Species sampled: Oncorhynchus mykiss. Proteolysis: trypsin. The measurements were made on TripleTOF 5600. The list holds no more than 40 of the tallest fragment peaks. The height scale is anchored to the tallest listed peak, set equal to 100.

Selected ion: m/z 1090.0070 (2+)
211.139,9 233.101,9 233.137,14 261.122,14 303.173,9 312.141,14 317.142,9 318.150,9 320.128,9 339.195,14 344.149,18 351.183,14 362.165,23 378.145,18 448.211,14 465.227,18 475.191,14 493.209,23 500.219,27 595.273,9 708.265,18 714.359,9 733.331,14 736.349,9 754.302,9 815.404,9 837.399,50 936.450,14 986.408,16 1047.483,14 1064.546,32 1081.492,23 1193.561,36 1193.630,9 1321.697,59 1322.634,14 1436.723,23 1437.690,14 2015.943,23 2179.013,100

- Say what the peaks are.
  303.17 → y2 +QR
837.40 → y6
936.45 → y7 +V
1064.55 → y8 +Q
1193.56 → y9 +E
1436.72 → y11 +DK
2015.94 → y16
261.12 → b2 +YP
362.17 → b3 +T
493.21 → b4 +M
986.41 → b8
1047.48 → y8-NH3
475.19 → b4-H2O
1081.49 → prec-NH3^2

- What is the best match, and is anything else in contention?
  YPTMYSDKEQVFNC[Carbamidomethyl]IQR (99%)